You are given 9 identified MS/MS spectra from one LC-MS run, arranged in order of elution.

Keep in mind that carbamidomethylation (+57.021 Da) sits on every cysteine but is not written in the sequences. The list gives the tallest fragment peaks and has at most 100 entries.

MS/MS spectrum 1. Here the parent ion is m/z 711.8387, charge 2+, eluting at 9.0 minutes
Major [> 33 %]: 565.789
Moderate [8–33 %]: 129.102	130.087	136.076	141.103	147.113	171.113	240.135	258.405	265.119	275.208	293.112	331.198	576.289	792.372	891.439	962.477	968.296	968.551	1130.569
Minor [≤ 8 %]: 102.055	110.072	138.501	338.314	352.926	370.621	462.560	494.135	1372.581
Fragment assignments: 565.789 y11++, 792.372 y7+, 1130.569 y11+, 265.119 a2+, 136.076 immonium Y, 147.113 y1+, 129.102 y1-H2O+, 962.477 y9+, 293.112 b2+, 130.087 y1-NH3+, 171.113 internal-AV, 891.439 y8+, 240.135 internal-PAA, 275.208 y2+, 102.055 immonium E
Peptide: YEPAAVSEQ[Deamidated]GDKK
Conf.: 0.99
Alternative assignments: n/a
Modified residues: deamidation on Q9; Elemental formula: C61H95N15O24; Monoisotopic mass: 1421.6674 Da; Mass error: -3.2 ppm

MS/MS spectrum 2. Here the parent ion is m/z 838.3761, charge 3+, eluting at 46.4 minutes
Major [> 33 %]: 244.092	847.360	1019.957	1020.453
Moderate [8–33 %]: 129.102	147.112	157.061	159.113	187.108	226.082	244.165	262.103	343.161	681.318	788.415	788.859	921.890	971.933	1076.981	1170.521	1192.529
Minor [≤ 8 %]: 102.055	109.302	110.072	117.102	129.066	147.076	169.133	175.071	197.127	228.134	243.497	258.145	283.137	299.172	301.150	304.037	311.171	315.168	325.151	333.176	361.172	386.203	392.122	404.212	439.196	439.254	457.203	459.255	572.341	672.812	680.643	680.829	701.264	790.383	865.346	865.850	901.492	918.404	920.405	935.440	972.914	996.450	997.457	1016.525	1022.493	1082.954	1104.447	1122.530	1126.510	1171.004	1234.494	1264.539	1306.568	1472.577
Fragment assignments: 1020.453 y18++ 13C, 1019.957 y18++, 244.092 b3-H2O+, 847.360 y7+, 1076.981 y19++, 343.161 b4-H2O+, 921.890 y16++, 159.113 internal-SV-CO, 129.102 y1-H2O+, 187.108 internal-SV, 262.103 b3+, 157.061 b2-H2O+, 147.112 y1+, 865.850 y15++ 13C, 918.404 y8+, 1104.447 y10+, 301.150 internal-SVN, 258.145 y2-NH3+, 361.172 b4+, 175.071 b2+, 865.346 y15++, 311.171 internal-VNP, 457.203 b5-H2O+, 386.203 y3-H2O+, 439.254 internal-PVLE, 1126.510 y20++, 197.127 internal-PV, 333.176 a4+, 404.212 y3+, 169.133 internal-PV-CO, 147.076 a2+, 110.072 immonium H, 102.055 immonium E
Peptide: SSSVNPVLEETHEGEAPGCEEQK
Conf.: 0.99
Alternative assignments: n/a
Modified residues: only the fixed ones; Elemental formula: C102H161N29O43S; Monoisotopic mass: 2512.1024 Da; Mass error: +1.6 ppm

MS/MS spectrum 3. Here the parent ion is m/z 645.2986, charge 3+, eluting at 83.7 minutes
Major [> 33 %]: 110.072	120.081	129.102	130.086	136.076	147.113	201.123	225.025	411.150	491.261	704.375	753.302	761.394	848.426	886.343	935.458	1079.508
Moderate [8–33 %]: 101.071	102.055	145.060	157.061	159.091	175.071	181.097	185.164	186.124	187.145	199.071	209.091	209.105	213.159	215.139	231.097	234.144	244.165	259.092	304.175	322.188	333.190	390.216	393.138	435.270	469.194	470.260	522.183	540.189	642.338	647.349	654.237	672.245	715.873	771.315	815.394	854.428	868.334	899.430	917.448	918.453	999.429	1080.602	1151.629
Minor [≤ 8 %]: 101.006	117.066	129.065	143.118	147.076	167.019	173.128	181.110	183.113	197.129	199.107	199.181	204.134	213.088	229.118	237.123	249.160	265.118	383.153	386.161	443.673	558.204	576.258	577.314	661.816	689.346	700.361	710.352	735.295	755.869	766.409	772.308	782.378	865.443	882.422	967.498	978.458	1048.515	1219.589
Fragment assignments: 761.394 y8+, 935.458 y10+, 848.426 y9+, 886.343 b8+, 147.113 y1+, 491.261 y4+, 129.102 y1-H2O+, 201.123 internal-IS, 130.086 y1-NH3+, 753.302 b7-H2O+, 704.375 y7+, 411.150 b4-H2O+, 390.216 y3+, 209.091 b2-H2O+, 159.091 immonium W, 175.071 internal-SS, 540.189 b5-H2O+, 672.245 b6+, 771.315 b7+, 654.237 b6-H2O+, 999.429 b9+, 647.349 y6+, 102.055 a1+, 333.190 y2+, 145.060 internal-SG, 157.061 internal-SS-H2O, 918.453 y10-H2O+ 13C, 917.448 y10-H2O+, 868.334 b8-H2O+, 229.118 internal-DI, 147.076 internal-SS-CO, 173.128 internal-IS-CO, 183.113 internal-IS-H2O, 558.204 b5+, 117.066 internal-SG-CO, 199.107 a2+, 213.088 internal-PN[Deamidated]
Peptide: EPN[Deamidated]SENVDISSGGGVTGWK
Conf.: 0.95
Alternative assignments: n/a
Modified residues: deamidation on N3; Elemental formula: C81H124N22O33; Monoisotopic mass: 1932.8701 Da; Mass error: +2.0 ppm

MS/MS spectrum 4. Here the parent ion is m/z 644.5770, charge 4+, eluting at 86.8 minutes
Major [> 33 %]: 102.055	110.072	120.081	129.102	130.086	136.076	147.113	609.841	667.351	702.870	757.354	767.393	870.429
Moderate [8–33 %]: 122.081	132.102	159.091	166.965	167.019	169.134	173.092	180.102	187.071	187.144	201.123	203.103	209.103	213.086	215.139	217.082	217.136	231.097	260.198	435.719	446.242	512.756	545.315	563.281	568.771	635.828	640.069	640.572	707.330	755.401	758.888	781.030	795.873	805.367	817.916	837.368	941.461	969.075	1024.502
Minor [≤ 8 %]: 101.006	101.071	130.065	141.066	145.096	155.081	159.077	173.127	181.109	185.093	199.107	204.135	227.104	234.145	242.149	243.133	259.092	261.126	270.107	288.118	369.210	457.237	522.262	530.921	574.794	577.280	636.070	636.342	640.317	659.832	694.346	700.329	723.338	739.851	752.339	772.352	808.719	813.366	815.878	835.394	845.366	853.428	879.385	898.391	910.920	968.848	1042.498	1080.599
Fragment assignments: 702.870 y13++, 147.113 y1+, 667.351 y12++, 129.102 y1-H2O+, 767.393 y14++, 609.841 y11++, 870.429 b7+, 130.086 y1-NH3+, 102.055 immonium E, 817.916 y15++, 941.461 b8+, 545.315 y10++, 435.719 b7++, 512.756 b9-H2O++, 755.401 b6+, 260.198 y2+, 758.888 y14-NH3++, 640.572 prec-NH3++++ 13C, 1024.502 b9-H2O+, 640.069 prec-H2O++++, 640.317 prec-NH3++++, 694.346 y13-NH3++, 242.149 b2+, 577.280 b10-H2O++, 853.428 y16++, 270.107 internal-DAT-H2O, 772.352 b14++, 101.071 immonium Q, 1042.498 b9+, 288.118 internal-DAT
Peptide: LQRELDDATEAN[Deamidated]EGLSREVSTLK
Conf.: 0.99
Alternative assignments: n/a
Modified residues: deamidation on N12; Elemental formula: C106H179N31O43; Monoisotopic mass: 2574.2773 Da; Mass error: +0.6 ppm

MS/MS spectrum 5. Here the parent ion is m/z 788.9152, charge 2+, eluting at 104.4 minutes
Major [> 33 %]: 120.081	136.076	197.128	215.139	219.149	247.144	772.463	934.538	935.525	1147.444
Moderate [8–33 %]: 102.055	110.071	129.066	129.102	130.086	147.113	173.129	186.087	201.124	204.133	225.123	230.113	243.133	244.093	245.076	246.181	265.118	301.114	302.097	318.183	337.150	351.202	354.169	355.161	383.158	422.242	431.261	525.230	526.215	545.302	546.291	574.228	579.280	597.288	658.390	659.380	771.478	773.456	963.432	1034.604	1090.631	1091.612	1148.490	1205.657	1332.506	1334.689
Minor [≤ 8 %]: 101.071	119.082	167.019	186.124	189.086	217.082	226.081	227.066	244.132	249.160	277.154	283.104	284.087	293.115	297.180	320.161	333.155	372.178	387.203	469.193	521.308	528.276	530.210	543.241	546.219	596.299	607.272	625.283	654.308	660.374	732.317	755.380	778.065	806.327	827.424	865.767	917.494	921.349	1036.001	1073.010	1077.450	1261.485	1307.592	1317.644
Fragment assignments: 215.139 a2+, 935.525 y8+, 136.076 immonium Y, 772.463 y7+, 431.261 y4+, 147.113 y1+, 243.133 b2+, 1205.657 y11+, 129.102 y1-H2O+, 526.215 b5-NH3+, 546.291 y5+, 659.380 y6+, 102.055 a1+, 1091.612 y10+, 1334.689 y12+, 225.123 b2-H2O+, 525.230 b5-H2O+, 130.086 y1-NH3+, 354.169 b3-H2O+, 1034.604 y9+, 246.181 y2+, 186.087 internal-GQ, 301.114 internal-ENG, 244.093 internal-EN, 625.283 b6-NH3+, 226.081 internal-EN-H2O, 277.154 internal-YL, 543.241 b5+, 372.178 b3+, 283.104 internal-ENG-H2O, 101.071 immonium Q, 1317.644 y12-NH3+, 249.160 internal-YL-CO, 469.193 b4-NH3+, 320.161 internal-GVY
Peptide: EIENGVYLIN[Deamidated]GQVK
Conf.: 0.90
Alternative assignments: EIEN[Deamidated]GVYLINGQVK [0.10]
The site of the modification is ambiguous.
Modified residues: deamidation on N10; Elemental formula: C70H113N17O24; Monoisotopic mass: 1575.8144 Da; Mass error: +0.9 ppm

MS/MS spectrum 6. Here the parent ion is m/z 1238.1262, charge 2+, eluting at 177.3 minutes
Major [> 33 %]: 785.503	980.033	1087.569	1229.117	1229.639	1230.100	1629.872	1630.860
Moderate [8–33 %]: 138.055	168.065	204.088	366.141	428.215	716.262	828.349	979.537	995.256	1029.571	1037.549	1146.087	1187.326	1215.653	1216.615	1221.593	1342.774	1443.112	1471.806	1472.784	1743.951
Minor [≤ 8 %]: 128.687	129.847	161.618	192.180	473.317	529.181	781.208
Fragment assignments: 1087.569 y20++, 1629.872 y15+, 1229.117 prec-H2O++, 785.503 y7+, 1029.571 y9+, 1342.774 y12+, 979.537 y18++, 716.262 b6-NH3+, 1471.806 y13+, 828.349 b7-H2O+, 428.215 internal-DQLA, 473.317 y4+
Peptide: WN[Deamidated]TDNTLGTEITVEDQLARGLK
Conf.: 0.85
Alternative assignments: n/a
Modified residues: deamidation on N2; Elemental formula: C106H171N29O39; Monoisotopic mass: 2474.2289 Da; Mass error: +3.6 ppm

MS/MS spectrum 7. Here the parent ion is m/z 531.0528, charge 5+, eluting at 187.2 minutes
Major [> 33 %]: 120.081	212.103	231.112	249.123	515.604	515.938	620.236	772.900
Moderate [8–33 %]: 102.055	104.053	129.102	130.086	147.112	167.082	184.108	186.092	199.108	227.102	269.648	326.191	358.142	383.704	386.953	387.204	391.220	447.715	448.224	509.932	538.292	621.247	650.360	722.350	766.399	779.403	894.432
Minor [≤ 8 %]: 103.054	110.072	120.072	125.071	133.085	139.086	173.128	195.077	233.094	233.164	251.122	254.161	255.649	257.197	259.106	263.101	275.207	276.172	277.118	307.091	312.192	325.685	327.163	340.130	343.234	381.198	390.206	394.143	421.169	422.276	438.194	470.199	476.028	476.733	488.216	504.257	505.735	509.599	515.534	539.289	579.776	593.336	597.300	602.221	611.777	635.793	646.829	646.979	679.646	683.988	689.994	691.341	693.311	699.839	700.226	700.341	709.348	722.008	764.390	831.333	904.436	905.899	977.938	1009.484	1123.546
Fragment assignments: 120.081 immonium F, 515.938 y13+++ 13C, 249.123 a2+, 515.604 y13+++, 772.900 y13++, 620.236 internal-PEMFD, 129.102 y1-H2O+, 894.432 y8+, 650.360 y6+, 779.403 y7+, 391.220 internal-PRH, 766.399 internal-PRHFLD, 147.112 y1+, 102.055 a1+, 104.053 immonium M, 130.086 y1-NH3+, 358.142 internal-PEM, 447.715 y8++, 390.206 y7++, 722.008 y18+++, 438.194 internal-PNPE, 259.106 b2-H2O+, 593.336 y5+, 422.276 y3+, 381.198 y7-H2O++, 394.143 internal-MFD, 325.685 y6++, 764.390 y13-NH3++, 277.118 b2+, 110.072 immonium H, 504.257 y9++, 275.207 y2+, 488.216 b4+, 257.197 y2-H2O+, 470.199 b4-H2O+, 340.130 internal-PEM-H2O
Peptide: EFPNPEMFDPRHFLDEGGNFKK
Conf.: 0.99
Alternative assignments: n/a
Modified residues: none; Elemental formula: C121H171N31O35S; Monoisotopic mass: 2650.2275 Da; Mass error: +0.1 ppm

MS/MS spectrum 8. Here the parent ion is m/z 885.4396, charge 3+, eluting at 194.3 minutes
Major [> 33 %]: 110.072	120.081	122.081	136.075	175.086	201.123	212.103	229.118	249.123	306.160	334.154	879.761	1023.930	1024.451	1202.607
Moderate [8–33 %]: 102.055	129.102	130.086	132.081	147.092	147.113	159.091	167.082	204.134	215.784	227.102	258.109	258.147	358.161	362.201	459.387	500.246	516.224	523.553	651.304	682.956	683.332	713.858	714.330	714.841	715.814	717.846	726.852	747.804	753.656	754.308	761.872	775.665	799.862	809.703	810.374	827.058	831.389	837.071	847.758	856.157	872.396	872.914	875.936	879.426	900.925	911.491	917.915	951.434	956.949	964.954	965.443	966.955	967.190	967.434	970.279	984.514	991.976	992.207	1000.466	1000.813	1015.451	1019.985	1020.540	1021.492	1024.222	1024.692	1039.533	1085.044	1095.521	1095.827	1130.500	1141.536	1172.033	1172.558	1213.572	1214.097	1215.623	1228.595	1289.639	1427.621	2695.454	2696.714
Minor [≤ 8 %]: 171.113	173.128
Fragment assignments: 201.123 a2+, 110.072 immonium H, 879.761 prec-NH3+++, 229.118 b2+, 136.075 immonium Y, 1202.607 y10+, 683.332 b11++, 1228.595 b10+, 147.113 y1+, 500.246 y4+, 102.055 immonium E, 911.491 y8+, 130.086 y1-NH3+, 1021.492 b17++, 1039.533 y9+, 129.102 y1-H2O+, 713.858 y12++, 726.852 b12++, 1289.639 y11+, 358.161 b3+, 900.925 b15++, 964.954 b16++, 879.426 prec-H2O+++, 258.147 y2-H2O+, 799.862 b13-NH3++, 872.396 b14++, 717.846 b12-H2O++, 761.872 y13-NH3++
Peptide: DLEEELERTIHSYQGQIISHEK
Conf.: 0.99
Alternative assignments: n/a
Modified residues: none; Elemental formula: C114H180N32O41; Monoisotopic mass: 2653.2984 Da; Mass error: -0.5 ppm

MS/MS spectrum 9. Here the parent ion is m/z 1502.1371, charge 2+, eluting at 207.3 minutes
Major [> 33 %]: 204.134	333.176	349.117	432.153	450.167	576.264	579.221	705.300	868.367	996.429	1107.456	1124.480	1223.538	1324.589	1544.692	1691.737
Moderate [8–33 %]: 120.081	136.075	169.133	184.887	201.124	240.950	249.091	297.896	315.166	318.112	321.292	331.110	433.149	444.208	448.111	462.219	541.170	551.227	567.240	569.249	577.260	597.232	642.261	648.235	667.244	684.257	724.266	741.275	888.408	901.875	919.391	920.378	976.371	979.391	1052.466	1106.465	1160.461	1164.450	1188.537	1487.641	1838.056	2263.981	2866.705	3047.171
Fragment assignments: 868.367 y7+, 1124.480 y9+, 576.264 y5+, 1324.589 y11+, 705.300 y6+, 1544.692 y13+, 996.429 y8+, 432.153 b4-H2O+, 1107.456 y9-NH3+, 204.134 y2+, 579.221 b5-H2O+, 1223.538 y10+, 450.167 b4+, 1691.737 y14+, 349.117 b3+, 333.176 y3+, 462.219 y4+, 979.391 y8-NH3+, 597.232 b5+, 1106.465 y9-H2O+, 315.166 y3-H2O+, 1487.641 y12+, 724.266 b7-NH3+, 667.244 b6-NH3+, 444.208 y4-H2O+, 136.075 immonium Y, 919.391 b9-H2O+, 741.275 b7+, 920.378 b9-NH3+, 684.257 b6+, 120.081 immonium F, 249.091 internal-M[Oxidation]T, 1164.450 b11-NH3+, 201.124 internal-TV, 331.110 b3-H2O+
Peptide: NSM[Oxidation]TFSGPVEDMFGYTVQQYENEEGK
Conf.: 0.99
Alternative assignments: n/a
Modified residues: oxidation on M3; Elemental formula: C129H187N31O48S2; Monoisotopic mass: 3002.2586 Da; Mass error: +0.3 ppm

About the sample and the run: The sample was prepared from Homo sapiens. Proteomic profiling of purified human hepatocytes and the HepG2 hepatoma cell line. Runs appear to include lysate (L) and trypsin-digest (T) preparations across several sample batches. Sample details: method: Q Exactive, LC-MS/MS. The proteins had been digested by trypsin. Fragmented using HCD.